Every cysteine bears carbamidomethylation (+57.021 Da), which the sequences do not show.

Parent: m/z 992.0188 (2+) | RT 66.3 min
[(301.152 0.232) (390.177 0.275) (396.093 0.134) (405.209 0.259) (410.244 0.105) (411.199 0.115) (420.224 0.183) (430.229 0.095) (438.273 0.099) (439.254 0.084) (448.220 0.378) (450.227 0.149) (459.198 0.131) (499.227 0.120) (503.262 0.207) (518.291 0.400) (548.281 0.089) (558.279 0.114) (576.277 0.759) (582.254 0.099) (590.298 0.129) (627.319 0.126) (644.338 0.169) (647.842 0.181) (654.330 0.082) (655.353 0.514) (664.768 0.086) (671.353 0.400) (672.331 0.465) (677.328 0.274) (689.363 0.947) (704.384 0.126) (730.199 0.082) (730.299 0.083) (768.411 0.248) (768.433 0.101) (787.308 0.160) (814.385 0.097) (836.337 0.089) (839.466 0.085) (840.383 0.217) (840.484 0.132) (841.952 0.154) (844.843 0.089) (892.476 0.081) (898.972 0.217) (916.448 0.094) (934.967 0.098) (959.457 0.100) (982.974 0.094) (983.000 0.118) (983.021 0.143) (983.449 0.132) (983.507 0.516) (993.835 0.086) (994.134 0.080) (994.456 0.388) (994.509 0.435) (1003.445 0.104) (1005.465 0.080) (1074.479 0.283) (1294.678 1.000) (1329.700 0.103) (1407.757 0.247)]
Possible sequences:
- SVNFQLPETQALHLETR [very high, 99%]
Modified residues: none | Theoretical neutral mass: 1982.0221 Da | Mass error: +0.5 ppm | Backbone bonds with an ion: 10 of 16 | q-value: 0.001 | Neutral mass: 1982.023 Da | Residues whose order the peaks leave open: S1-V2, P7-Q10, E15-R17
Peak assignments: 301.15 = b3, 390.18 = NFQ internal, 405.21 = y3, 420.22 = a4, 448.22 = b4, 503.26 = NFQL internal, 518.29 = y4, 548.28 = a5, 576.28 = b5, 647.84 = y11++, 655.35 = y5, 671.35 = b6-H2O, 672.33 = b6-NH3, 689.36 = b6, 704.38 = y12++, 768.41 = y13++, 768.43 = y6, 839.47 = y7, 841.95 = y14++, 898.97 = y15++, 983.02 = p-H2O++, 983.51 = p-NH3++, 1294.68 = y11, 1407.76 = y12

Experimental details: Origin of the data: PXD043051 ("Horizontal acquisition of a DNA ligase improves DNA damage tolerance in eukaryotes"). Species of origin: Adineta vaga. The sample: material: whole animal soluble protein extract. The digestion used trypsin. Instrument for these spectra: timsTOF Pro.